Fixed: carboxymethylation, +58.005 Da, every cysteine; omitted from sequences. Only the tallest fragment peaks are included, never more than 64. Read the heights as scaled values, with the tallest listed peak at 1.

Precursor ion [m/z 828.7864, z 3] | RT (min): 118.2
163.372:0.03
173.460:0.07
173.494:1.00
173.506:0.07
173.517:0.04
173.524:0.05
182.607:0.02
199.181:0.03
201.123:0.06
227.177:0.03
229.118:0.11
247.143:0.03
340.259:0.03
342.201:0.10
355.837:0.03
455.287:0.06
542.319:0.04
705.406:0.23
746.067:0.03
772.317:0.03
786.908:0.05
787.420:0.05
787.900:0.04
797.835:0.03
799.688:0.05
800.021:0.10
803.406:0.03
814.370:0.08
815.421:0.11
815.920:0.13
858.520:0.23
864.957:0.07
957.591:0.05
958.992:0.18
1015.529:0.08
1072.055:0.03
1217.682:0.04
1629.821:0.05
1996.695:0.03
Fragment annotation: y7 858.520; y8 957.591; y10 1217.682; y13++ 786.908; y14 1629.821; y14++ 815.421; y15++ 864.957; y17++ 958.992; y18++ 1015.529; b2 229.118; b3 342.201; b4 455.287; a2 201.123; internal-LLI 340.259; y14++ M+1 815.920
Top hit: VELLISTVGPEECVVPFLTRPK
How sure: fairly high
Could also be: -
PTMs: only the fixed ones; Chemical formula: C113H186N26O34S; Calculated mass: 2483.3345 Da; Share of listed intensity explained: 38%; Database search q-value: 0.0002; Organism: Sus scrofa

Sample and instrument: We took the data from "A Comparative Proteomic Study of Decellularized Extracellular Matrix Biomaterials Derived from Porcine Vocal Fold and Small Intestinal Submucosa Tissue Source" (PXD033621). Origin (species): Sus scrofa. Conditions of this sample: material: vocal fold; treatment: decellularized. Proteins were cut into peptides with trypsin. The mass spectrometer was Orbitrap Fusion.